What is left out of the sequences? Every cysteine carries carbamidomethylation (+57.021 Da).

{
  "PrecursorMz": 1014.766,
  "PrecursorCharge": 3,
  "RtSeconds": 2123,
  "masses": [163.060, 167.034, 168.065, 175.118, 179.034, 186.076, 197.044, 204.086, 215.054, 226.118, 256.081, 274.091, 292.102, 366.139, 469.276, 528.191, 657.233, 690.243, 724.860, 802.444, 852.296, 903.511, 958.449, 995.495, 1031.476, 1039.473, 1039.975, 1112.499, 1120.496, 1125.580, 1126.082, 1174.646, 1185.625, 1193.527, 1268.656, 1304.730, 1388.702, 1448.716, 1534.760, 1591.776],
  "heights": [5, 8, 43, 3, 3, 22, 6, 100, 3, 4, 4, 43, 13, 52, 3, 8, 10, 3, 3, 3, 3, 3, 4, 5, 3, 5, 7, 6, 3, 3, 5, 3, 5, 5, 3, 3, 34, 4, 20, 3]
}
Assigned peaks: -
Call: no confident match
Neutral mass: 3041.276 Da

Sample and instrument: The protease here was trypsin. The experiment used HCD for fragmentation.